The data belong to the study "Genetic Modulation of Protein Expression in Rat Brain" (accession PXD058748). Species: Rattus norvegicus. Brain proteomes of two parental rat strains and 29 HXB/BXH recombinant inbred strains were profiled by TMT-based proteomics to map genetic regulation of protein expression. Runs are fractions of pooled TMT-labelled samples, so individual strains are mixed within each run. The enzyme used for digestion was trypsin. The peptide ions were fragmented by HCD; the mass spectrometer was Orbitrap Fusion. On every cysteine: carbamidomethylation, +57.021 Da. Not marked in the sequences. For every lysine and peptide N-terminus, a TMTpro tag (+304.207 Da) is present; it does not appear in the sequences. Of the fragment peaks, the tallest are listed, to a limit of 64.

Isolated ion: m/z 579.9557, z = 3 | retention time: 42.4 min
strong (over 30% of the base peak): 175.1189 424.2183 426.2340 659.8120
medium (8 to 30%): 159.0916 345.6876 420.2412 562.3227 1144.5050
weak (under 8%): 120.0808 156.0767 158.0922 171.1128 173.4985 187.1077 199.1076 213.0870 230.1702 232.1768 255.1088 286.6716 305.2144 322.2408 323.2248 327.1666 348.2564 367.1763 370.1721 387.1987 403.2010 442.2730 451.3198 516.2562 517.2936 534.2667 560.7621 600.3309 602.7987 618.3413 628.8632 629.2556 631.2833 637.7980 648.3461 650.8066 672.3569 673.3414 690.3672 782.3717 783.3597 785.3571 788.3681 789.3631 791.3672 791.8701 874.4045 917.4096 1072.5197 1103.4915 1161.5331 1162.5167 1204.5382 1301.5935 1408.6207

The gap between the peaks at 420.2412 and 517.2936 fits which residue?
Between the peaks lies a gap of 97.0524, matching proline (P), for which the residue mass is 97.0528.

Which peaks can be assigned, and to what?
y1 = 175.1189, y3 = 387.1987, y4 = 534.2667, y5 = 690.3672, y5²⁺ = 345.6876, y6²⁺ = 403.2010, y8²⁺ = 560.7621, y10²⁺ = 659.8120, b1 = 420.2412, b2 = 517.2936, b3 = 618.3413, b7²⁺ = 602.7987, b10²⁺ = 782.3717, y1-NH3 = 158.0922, y3-NH3 = 370.1721, y4-H2O = 516.2562, y5-H2O = 672.3569, y5-NH3 = 673.3414, y6-NH3 = 788.3681, y7-NH3 = 917.4096, y8-NH3 = 1103.4915, y9-NH3 = 1204.5382, y10-NH3 = 1301.5935, y10-H2O²⁺ = 650.8066, b3-H2O = 600.3309, internal PT-CO = 171.1128, internal PT = 199.1076, internal PD = 213.0870, internal PTWED = 629.2556, internal PTWEDR = 785.3571, Imm-F = 120.0808, Imm-W = 159.0916, cleaved tag = 305.2144

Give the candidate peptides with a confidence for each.
DPTWEDRFPDR
Estimated confidence: 99%

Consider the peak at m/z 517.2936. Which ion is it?
That peak, m/z 517.2936, is b2: the first 2 residues (DP), charge 1+.

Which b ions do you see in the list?
b1, b2, b3, b7 and b10.